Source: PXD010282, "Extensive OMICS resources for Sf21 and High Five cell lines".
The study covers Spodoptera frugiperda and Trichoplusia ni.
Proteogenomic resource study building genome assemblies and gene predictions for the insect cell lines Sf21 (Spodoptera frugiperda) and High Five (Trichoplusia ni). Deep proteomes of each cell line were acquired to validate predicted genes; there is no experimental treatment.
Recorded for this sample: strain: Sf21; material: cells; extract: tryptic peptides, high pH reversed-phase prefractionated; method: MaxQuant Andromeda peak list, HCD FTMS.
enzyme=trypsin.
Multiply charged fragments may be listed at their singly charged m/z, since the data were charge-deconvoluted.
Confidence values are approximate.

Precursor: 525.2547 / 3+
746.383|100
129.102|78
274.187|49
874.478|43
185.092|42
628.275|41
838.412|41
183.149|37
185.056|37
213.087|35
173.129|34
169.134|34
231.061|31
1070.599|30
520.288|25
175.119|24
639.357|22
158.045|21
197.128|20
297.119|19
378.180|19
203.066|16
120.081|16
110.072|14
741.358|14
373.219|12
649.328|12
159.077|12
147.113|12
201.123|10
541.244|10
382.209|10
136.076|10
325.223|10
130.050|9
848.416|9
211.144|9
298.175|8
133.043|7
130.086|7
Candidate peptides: {"N(deam)DDGTPVKPEFPTR": "95%"}
Calculated mass: 1572.7420 Da
Mass error: +0.2 ppm
Observed mass: 1572.742 Da
Order not shown by the fragments: N1-D2, D3-T5, P6-V7, P12-T13
Fragment assignments: immonium F (120.08) | y1 (175.12) | a2 (203.07) | b2 (231.06) | int. TPV (298.18) | int. PVK (325.22) | y3 (373.22) | y4 (520.29) | y5 (649.33) | y6 (746.38) | y7 (874.48) | y9 (1070.60)